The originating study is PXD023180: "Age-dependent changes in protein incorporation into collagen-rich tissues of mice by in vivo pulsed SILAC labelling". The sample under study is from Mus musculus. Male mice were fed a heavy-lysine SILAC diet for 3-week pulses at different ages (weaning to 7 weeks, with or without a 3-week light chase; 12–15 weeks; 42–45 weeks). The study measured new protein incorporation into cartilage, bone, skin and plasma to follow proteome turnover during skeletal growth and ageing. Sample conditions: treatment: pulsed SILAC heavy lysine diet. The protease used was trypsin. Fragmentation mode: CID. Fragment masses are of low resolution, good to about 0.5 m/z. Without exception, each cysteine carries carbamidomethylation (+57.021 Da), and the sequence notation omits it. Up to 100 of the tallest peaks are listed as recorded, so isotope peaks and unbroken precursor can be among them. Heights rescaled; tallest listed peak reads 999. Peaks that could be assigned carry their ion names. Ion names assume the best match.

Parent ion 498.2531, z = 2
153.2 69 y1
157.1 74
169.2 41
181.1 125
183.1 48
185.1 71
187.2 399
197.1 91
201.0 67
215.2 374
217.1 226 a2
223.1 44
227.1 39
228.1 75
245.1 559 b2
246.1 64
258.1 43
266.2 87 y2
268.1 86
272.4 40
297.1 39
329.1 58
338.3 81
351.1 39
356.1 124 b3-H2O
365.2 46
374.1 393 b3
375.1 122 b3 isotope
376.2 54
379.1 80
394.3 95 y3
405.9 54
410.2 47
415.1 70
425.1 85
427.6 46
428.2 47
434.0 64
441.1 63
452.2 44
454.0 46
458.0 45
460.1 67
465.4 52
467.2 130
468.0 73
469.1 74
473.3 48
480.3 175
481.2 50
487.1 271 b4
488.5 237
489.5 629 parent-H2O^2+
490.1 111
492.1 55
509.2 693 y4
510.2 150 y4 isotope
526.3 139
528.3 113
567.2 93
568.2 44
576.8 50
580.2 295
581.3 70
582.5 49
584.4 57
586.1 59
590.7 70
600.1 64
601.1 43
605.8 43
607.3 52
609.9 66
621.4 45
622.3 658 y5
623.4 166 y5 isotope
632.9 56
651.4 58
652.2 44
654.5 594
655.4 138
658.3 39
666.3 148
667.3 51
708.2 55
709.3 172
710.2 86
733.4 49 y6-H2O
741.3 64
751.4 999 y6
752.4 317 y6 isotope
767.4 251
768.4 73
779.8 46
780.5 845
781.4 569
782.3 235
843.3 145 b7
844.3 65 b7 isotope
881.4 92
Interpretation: DEEIDQLK(+6) (confidence 99%)
Chemical formula: C35[13C]6H68N10O18; Error: +0.2 ppm; Cleavages seen: 6 of 7; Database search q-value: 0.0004; Observed mass: 994.492 Da; Residues the ladder does not order: D1-E2